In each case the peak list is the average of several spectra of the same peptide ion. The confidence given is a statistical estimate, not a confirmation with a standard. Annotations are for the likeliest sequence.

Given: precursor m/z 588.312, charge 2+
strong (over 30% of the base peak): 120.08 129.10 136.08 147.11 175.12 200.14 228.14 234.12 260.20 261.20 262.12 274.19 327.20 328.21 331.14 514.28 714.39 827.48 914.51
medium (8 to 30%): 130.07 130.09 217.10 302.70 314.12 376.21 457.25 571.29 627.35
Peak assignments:
  175.12 y1 +R
  457.25 y4 +PQG
  514.28 y5 +G
  627.35 y6 +I
  714.39 y7 +S
  827.48 y8 +I
  914.51 y9 +S
  262.12 b2 +NF
  331.14 b3-H2O
  234.12 a2
  120.08 F immonium
Interpretation: NFSISIGPQGR, confident, 99%

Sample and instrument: Sample species: Escherichia coli. Fragmentation was carried out by HCD.